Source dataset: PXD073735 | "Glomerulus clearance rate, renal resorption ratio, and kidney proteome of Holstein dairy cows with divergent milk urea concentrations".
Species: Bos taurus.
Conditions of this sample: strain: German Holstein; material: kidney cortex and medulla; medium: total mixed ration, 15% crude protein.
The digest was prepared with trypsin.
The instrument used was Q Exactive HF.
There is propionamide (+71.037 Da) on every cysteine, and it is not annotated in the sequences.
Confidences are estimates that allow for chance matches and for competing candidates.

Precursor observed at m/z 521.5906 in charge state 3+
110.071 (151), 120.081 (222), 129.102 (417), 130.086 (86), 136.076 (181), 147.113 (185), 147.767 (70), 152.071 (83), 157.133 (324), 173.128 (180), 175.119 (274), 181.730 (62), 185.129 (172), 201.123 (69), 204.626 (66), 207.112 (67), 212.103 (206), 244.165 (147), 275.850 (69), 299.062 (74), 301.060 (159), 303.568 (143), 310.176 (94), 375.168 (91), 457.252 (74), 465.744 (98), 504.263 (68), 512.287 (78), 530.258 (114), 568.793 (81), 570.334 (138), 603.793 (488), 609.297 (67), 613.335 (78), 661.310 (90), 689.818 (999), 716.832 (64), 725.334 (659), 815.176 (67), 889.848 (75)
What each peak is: 175.119 -> y1+ +R; 465.744 -> y8++; 530.258 -> y9++ +E; 603.793 -> y10++ +F; 661.310 -> y11++ +D; 689.818 -> y12++ +G; 725.334 -> y13++ +A; 185.129 -> b2+ +LA; 716.832 -> y13-NH3++; 157.133 -> a2+; 120.081 -> imm F
Possible sequences:
#1 LAGDFETNARPSER (prob. 0.99)
Formula: C65H103N21O24